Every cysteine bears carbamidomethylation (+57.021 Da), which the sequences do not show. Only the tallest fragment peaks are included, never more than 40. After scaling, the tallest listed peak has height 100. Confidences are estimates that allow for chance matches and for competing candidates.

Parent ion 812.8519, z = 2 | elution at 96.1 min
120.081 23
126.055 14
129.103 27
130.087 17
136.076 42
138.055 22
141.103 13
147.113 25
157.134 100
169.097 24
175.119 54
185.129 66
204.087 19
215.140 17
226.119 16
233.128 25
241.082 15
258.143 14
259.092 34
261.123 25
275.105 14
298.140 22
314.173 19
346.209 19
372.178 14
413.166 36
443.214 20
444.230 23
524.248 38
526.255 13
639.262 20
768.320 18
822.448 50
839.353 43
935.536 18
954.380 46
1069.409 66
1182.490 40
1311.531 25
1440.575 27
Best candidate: AIEELDDAEDFSDR [firm]
Monoisotopic mass: 1623.6900 Da
Error: -0.5 ppm
Explained intensity: 56%
Cleavages seen: 9 of 13
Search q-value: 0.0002
Source protein: EF-hand domain-containing protein (CELE_W09G12.7, O45198)
Observed mass: 1623.689 Da
Stretches of unproven order: A1-I2, E9-D10, F11-D13
Interpreted peaks: imm F 120.081; a_2 157.134; y_1 175.119; b_2 185.129; int(EE-H2O) 241.082; int(EE) 259.092; b_3 314.173; int(IEE) 372.178; b_4 443.214; y_4 524.248; y_6 768.320; y_7 839.353; y_8 954.380; y_9 1069.409; y_10 1182.490; y_11 1311.531; y_12 1440.575

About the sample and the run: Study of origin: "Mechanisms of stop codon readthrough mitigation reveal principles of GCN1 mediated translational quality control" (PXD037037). The study covers Caenorhabditis elegans and Homo sapiens. Protease: trypsin. Fragment spectra were generated by HCD and measured on Q Exactive HF.